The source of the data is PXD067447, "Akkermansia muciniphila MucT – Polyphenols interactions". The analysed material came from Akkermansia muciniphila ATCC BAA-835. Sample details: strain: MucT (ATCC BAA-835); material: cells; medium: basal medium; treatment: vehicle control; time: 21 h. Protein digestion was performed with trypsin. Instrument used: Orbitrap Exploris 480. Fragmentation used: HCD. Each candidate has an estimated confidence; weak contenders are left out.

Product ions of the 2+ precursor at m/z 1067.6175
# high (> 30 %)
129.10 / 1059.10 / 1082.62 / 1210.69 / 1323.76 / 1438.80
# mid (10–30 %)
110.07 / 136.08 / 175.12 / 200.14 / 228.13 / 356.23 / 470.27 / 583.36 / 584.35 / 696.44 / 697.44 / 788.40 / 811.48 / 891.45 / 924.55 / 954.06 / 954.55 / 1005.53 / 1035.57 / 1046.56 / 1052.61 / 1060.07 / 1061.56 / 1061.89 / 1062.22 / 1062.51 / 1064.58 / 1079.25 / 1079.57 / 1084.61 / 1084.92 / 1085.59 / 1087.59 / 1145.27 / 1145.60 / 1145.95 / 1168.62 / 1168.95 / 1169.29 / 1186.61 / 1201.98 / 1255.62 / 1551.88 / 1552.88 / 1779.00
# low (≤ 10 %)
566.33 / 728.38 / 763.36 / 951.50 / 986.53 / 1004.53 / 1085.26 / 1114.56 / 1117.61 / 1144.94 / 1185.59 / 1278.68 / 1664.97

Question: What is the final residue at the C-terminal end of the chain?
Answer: Arginine [R].

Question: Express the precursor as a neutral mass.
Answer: 2133.220 Da; that is (m/z − 1.00728) times 2.

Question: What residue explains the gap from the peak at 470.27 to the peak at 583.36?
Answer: Spacing 113.09 -> leucine or isoleucine (L/I), residue mass 113.08.

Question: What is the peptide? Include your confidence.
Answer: NIKNLLDLQPEEAIAAILR [99%]

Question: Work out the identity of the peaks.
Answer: 175.12 = y1; 200.14 = a2; 228.13 = b2; 356.23 = b3; 470.27 = b4; 566.33 = b5-NH3; 583.36 = b5; 696.44 = b6; 811.48 = b7; 924.55 = b8; 954.06 = y17++; 954.55 = y17++ 13C; 1035.57 = b9-NH3; 1052.61 = b9; 1059.10 = parent-NH3++; 1082.62 = y10; 1210.69 = y11; 1323.76 = y12; 1438.80 = y13; 1551.88 = y14; 1552.88 = y14 13C; 1664.97 = y15; 1779.00 = y16
Looks chimeric with: RGQWTDQQLAAKAVELAESILKQSNAGMR (3+), giving 763.36 = y7; 891.45 = y8; 1004.53 = y9; 1255.62 = b11